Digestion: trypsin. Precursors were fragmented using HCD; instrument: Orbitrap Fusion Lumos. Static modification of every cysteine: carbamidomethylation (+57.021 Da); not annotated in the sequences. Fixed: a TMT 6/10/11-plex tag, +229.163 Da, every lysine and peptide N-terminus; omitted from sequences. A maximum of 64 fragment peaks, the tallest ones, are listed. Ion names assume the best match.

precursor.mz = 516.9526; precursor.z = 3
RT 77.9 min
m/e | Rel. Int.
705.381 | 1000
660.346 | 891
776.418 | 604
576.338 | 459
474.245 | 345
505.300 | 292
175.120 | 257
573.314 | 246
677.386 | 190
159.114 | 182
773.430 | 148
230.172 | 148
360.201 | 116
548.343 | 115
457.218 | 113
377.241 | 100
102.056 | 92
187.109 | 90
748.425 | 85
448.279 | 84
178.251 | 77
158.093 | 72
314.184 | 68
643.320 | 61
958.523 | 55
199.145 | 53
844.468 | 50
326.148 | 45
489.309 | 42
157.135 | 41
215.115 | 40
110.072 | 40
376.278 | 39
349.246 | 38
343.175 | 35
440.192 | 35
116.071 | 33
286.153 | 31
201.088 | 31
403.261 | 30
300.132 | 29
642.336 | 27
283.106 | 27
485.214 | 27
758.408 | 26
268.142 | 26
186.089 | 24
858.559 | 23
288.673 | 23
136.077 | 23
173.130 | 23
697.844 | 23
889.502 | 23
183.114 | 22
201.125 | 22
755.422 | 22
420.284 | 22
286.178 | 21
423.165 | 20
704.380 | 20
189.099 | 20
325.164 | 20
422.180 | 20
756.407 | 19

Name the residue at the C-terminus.
The residue is arginine (R).

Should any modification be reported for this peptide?
No modification to report.

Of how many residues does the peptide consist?
Its length is 13 residues.

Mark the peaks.
175.120  y1 +R
360.201  y3 +GQ
474.245  y4 +N
573.314  y5 +V
660.346  y6 +S
773.430  y7 +I
844.468  y8 +A
377.241  b1 +F
448.279  b2 +A
505.300  b3 +G
576.338  b4 +A
705.381  b5 +E
776.418  b6 +A
889.502  b7 +I
158.093  y1-NH3
286.153  y2-NH3
343.175  y3-NH3
457.218  y4-NH3
642.336  y6-H2O
643.320  y6-NH3
755.422  y7-H2O
756.407  y7-NH3
758.408  b6-H2O
958.523  b8-H2O
349.246  a1
420.284  a2
548.343  a4
677.386  a5
748.425  a6
159.114  int SV-CO
173.130  int IS-CO
183.114  int IS-H2O
186.089  int GQ
187.109  int SV
201.088  int AE
201.125  int IS
300.132  int NGQ
102.056  immonium E
230.172  cleaved tag

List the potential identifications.
FAGAEAISVNGQR, probability 99%